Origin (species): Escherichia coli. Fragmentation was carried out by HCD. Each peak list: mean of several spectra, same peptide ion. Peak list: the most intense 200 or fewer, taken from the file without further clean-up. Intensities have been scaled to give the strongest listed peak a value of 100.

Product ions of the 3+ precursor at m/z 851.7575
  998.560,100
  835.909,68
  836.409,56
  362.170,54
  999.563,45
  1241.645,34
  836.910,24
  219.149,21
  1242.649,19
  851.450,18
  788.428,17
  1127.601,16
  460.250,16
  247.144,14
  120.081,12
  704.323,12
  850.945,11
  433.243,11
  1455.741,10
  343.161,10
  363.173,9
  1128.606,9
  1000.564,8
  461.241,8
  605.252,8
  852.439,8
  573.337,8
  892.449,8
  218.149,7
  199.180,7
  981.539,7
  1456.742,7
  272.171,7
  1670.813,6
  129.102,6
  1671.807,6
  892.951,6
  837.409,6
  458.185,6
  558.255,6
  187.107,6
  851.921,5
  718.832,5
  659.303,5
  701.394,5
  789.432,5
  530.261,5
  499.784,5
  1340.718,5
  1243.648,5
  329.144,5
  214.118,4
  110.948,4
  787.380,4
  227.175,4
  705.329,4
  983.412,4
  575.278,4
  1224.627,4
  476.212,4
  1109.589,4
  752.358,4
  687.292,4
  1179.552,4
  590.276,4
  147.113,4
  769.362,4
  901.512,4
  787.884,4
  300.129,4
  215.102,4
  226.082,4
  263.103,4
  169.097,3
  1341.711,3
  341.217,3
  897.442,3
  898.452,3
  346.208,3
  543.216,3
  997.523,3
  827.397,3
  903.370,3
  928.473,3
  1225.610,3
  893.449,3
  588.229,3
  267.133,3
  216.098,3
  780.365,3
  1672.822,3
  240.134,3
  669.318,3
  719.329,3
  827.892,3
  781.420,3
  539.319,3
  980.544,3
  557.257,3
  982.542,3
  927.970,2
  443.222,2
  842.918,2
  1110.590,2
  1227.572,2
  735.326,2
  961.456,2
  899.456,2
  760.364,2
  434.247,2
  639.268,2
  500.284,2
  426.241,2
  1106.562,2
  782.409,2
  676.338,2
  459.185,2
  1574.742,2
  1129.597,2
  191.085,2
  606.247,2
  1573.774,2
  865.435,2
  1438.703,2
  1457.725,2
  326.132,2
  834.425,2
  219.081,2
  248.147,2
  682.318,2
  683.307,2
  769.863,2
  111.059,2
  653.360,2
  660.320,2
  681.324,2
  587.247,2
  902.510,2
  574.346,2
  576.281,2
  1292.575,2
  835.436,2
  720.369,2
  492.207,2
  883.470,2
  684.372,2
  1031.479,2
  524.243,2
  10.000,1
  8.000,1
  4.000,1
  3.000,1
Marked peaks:
120.081	immonium F
199.180	a_2
227.175	b_2
272.171	y_2
341.217	b_3
659.303	y_6
681.324	b_6-H2O
682.318	y_12++
752.358	b_7-H2O
787.380	y_14++
787.884	y_14++ iso1
827.397	y_15-NH3++
827.892	y_15-NH3++ iso1
835.909	y_15++
836.409	y_15++ iso1
836.910	y_15++ iso2
837.409	y_15++ iso3
865.435	b_8-H2O
892.449	y_16++
892.951	y_16++ iso1
893.449	y_16++ iso2
903.370	y_8
927.970	y_17++
928.473	y_17++ iso1
1031.479	y_9
1292.575	y_11
1573.774	y_14
1670.813	y_15
1671.807	y_15 iso1
1672.822	y_15 iso2
Interpretation: LLNENN(+0.98)ALPPLANFKDESGNEPR (confidence 0.45); LLNEN(+0.98)NALPPLANFKDESGNEPR (confidence 0.35); LLN(+0.98)ENNALPPLANFKDESGNEPR (confidence 0.05)
The fragments leave the site open.
Organism: Escherichia coli